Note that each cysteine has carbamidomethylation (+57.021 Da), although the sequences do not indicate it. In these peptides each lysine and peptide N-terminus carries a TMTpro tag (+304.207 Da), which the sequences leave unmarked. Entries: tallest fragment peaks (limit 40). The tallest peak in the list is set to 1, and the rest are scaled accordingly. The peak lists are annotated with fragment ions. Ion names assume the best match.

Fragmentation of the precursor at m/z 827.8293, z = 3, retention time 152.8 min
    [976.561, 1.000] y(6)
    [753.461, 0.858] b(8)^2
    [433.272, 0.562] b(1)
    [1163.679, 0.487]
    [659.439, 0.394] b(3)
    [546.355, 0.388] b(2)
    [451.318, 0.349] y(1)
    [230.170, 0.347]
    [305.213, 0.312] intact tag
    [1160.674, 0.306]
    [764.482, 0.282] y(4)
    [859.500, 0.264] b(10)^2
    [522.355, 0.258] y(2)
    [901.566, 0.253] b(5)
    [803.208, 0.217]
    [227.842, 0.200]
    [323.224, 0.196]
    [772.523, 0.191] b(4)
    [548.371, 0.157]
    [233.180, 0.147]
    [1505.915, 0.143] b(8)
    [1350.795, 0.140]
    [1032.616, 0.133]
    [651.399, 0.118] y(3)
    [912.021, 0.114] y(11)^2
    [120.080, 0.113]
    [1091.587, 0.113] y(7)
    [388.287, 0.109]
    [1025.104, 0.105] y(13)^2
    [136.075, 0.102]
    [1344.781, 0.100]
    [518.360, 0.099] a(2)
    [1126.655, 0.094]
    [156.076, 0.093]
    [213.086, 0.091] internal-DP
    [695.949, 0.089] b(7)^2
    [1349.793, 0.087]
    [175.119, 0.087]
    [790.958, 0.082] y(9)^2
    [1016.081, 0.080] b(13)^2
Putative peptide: QLILEGKDPDLEAK
ID confidence: 0.99
Close rivals: none found
Modified residues: only the fixed ones
Formula: C93[13C]21H192N20[15N]6O33
Calculated monoisotopic mass: 2480.4672 Da
Precursor mass error: -0.4 ppm
Matched intensity: 66%
Backbone bonds with an ion: 11 of 13
Organism: Homo sapiens
Measured neutral mass: 2480.466 Da
Residues the ladder does not order: G6-K7, P9-D10

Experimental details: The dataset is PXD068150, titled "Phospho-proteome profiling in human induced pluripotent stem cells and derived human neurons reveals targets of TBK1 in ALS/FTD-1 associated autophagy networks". Organism(s): Homo sapiens. Sample conditions: method: TMTpro 18-plex, Orbitrap HCD MS2. The peptides result from digestion with trypsin. Fragmentation used: HCD.